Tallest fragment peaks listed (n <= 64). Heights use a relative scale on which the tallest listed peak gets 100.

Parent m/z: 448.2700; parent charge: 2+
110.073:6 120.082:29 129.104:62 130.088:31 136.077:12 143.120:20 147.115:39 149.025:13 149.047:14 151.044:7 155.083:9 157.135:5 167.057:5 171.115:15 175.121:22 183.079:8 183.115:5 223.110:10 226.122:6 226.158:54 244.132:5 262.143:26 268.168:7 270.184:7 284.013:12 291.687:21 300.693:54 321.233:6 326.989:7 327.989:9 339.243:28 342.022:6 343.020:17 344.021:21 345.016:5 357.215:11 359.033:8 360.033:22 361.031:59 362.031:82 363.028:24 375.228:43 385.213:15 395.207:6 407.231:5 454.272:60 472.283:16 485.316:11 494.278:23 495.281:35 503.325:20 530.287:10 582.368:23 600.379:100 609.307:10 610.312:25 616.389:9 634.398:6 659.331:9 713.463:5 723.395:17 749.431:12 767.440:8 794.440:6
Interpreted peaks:
* 147.115 = y1+
* 262.143 = y2+
* 375.228 = y3+
* 503.325 = y4+
* 600.379 = y5+
* 300.693 = y5++
* 713.463 = y6+
* 183.079 = b2+
* 634.398 = b6+
* 749.431 = b7+
* 129.104 = y1-H2O+
* 130.088 = y1-NH3+
* 244.132 = y2-H2O+
* 357.215 = y3-H2O+
* 485.316 = y4-H2O+
* 582.368 = y5-H2O+
* 291.687 = y5-H2O++
* 616.389 = b6-H2O+
* 155.083 = a2+
* 268.168 = a3+
* 339.243 = internal-LPK
* 454.272 = internal-PKLD
Plausible peptides: {"[-17.0265]-QALPKLDK": "99%"}
Error: +8.9 ppm | Matched intensity: 46% | Source protein: Visual system homeobox 2 (VSX2, P58304) | Position in protein: 275-282 | Neutral mass: 894.525 Da

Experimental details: The biological material was derived from Homo sapiens. The protein sample was treated with trypsin for digestion. The data were collected using HCD fragmentation.